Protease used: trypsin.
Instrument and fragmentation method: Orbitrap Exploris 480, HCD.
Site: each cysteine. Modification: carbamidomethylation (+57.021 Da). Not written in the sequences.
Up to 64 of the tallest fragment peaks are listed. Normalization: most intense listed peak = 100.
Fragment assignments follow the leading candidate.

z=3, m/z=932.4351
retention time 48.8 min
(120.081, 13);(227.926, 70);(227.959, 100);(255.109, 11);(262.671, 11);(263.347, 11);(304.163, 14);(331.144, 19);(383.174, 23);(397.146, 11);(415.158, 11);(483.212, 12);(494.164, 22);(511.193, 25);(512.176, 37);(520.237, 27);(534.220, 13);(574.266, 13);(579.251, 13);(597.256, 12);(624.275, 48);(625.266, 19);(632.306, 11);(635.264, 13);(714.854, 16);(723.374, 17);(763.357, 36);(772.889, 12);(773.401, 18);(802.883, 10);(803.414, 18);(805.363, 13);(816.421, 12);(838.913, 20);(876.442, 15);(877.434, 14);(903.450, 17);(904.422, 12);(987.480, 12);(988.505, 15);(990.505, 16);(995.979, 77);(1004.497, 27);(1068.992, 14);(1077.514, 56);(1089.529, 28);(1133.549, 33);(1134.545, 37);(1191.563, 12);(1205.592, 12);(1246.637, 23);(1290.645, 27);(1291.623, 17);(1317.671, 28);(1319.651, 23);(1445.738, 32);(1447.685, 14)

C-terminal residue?
Arginine, symbol R.

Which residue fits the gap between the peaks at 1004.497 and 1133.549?
A gap of 129.052 fits glutamate (E), residue mass 129.043.

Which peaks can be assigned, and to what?
| m/z | ion |
|---|---|
| 304.163 | y2 +ER |
| 520.237 | y4 +SE |
| 635.264 | y5 +D |
| 763.357 | y6 +K |
| 876.442 | y7 +L |
| 1004.497 | y8 +Q |
| 1133.549 | y9 +E |
| 1246.637 | y10 +L |
| 1317.671 | y11 +A |
| 1445.738 | y12 +Q |
| 723.374 | y12^2 |
| 772.889 | y13^2 +V |
| 995.979 | y17^2 |
| 1077.514 | y18^2 +Y |
| 415.158 | b5 |
| 805.363 | b8 +NLY |
| 987.480 | y8-17 |
| 714.854 | y12-17^2 |
| 1068.992 | y18-17^2 |
| 397.146 | b5-18 |
| 511.193 | b6-18 |
| 512.176 | b6-17 |
| 624.275 | b7-18 |
| 625.266 | b7-17 |
| 1134.545 | y9+i |

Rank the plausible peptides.
1. EGGGNNLYGEEMVQALEQLKDSEER (confidence 99%)

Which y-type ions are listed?
y2, y4, y5, y6, y7, y8, y9, y10, y11, y12, y13, y17 and y18.

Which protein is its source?
Glutathione synthetase (Gss, P51855, Mus musculus), residues 368 to 392; number of other genes with the same peptide: 1.

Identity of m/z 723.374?
The peak at m/z 723.374 is the ion y12^2, which here means the last 12 residues (QALEQLKDSEER), charge 2+.